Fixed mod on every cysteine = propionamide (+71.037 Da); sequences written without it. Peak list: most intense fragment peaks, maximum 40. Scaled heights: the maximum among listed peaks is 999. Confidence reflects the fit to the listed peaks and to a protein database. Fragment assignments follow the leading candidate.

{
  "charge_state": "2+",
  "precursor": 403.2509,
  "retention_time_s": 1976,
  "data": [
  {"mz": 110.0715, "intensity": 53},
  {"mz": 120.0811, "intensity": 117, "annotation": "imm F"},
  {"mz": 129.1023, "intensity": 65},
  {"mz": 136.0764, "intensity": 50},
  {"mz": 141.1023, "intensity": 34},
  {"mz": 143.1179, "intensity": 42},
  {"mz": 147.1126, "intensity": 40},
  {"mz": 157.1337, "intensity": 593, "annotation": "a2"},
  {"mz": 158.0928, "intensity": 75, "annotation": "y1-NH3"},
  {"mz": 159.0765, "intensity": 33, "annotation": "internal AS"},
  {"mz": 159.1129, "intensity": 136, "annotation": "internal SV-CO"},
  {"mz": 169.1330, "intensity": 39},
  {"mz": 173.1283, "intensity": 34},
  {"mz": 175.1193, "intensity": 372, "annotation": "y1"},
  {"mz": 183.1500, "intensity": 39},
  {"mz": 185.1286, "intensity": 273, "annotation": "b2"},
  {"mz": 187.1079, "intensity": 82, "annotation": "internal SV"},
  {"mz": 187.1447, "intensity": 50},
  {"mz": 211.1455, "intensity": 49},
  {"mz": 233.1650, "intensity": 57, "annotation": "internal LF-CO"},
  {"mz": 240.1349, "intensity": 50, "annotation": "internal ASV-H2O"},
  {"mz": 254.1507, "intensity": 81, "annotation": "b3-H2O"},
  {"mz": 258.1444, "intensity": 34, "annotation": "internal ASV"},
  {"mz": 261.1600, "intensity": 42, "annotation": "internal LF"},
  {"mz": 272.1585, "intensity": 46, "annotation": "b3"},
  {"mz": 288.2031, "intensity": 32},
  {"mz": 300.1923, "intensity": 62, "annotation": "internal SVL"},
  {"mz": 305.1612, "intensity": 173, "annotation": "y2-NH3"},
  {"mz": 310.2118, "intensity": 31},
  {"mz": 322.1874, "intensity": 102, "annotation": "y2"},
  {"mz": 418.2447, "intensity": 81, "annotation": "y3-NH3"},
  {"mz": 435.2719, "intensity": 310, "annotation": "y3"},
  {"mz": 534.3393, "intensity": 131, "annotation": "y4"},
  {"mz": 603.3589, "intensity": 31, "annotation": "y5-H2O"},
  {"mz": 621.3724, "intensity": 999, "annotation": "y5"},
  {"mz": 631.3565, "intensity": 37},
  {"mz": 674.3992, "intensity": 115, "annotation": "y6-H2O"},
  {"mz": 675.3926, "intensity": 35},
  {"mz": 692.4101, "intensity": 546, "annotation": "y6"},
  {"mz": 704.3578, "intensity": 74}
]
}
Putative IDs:
* LASVLFR (prob. 0.99)
Molecular formula: C38H64N10O9; Explained intensity: 87%; Precursor neutral mass: 804.487 Da

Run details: The peptides come from proteins digested with trypsin. The experiment used Q Exactive as its mass spectrometer.